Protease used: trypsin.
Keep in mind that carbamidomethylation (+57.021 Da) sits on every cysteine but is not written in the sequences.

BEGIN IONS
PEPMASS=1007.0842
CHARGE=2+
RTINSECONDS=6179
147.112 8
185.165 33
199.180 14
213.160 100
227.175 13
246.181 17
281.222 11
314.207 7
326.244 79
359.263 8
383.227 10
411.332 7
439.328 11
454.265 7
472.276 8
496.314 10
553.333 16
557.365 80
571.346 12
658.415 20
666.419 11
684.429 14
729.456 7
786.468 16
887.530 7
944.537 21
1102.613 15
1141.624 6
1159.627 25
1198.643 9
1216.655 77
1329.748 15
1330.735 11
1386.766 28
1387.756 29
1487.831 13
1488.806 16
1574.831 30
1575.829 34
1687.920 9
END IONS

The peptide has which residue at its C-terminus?
Lysine, written K.

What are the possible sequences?
LVIISTGLGGGTGTGATPTIVK, 99%

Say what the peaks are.
147.112 y1
185.165 a2
199.180 int(II-CO)
213.160 b2
227.175 int(II)
246.181 y2
314.207 int(IIS)
326.244 b3
359.263 y3
411.332 a4
439.328 b4
557.365 y5
658.415 y6
666.419 b7-H2O
684.429 b7
729.456 y7
786.468 y8
887.530 y9
944.537 y10
1102.613 y12
1141.624 y13-H2O
1159.627 y13
1198.643 y14-H2O
1216.655 y14
1329.748 y15
1386.766 y16
1487.831 y17
1574.831 y18
1575.829 y18 iso1
1687.920 y19

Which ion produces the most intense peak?
m/z 213.160 corresponds to b2, i.e. the first 2 residues (LV), charge 1+.

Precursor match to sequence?
The computed m/z is 1007.0832; the error is therefore +1.0 ppm.

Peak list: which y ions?
y1, y2, y3, y5, y6, y7, y8, y9, y10, y12, y13, y14, y15, y16, y17, y18 and y19.